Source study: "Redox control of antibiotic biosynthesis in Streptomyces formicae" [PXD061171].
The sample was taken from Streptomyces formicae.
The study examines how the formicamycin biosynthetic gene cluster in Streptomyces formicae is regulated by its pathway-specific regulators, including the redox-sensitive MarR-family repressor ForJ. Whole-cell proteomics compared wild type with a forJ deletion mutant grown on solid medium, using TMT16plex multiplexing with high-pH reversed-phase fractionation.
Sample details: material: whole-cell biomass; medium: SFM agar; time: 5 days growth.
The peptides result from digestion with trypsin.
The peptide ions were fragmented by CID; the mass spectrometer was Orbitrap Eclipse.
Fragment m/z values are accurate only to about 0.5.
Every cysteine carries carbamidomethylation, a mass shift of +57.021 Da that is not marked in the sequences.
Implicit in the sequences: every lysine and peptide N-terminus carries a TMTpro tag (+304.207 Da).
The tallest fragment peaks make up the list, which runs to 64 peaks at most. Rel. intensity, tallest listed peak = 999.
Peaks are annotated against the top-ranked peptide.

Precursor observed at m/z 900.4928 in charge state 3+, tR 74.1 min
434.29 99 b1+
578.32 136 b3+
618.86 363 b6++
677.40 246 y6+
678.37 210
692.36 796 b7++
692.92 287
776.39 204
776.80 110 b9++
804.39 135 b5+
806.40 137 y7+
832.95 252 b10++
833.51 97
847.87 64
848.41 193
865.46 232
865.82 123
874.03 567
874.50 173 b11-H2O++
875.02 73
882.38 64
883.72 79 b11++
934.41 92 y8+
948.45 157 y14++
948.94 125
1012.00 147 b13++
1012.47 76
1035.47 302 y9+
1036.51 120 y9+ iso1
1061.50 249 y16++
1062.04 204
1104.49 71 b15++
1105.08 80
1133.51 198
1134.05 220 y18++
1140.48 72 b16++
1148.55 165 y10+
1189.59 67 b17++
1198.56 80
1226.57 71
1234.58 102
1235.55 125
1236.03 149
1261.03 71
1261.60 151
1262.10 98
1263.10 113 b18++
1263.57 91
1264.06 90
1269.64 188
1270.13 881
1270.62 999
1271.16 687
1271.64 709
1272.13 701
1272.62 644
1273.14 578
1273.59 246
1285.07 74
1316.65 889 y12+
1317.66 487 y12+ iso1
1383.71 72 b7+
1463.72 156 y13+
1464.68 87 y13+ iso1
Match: EGSPEKFPAITQEGQAVFR - 0.99
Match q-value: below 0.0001; Protein match: Beta-ketoacyl-[acyl-carrier-protein] synthase III (fabH, A0A291Q7T2); Taxon: Streptomyces formicae; Precursor neutral mass: 2698.457 Da; Stretches of unproven order: G2-S3, P4-E5, P8-A9, G14-Q15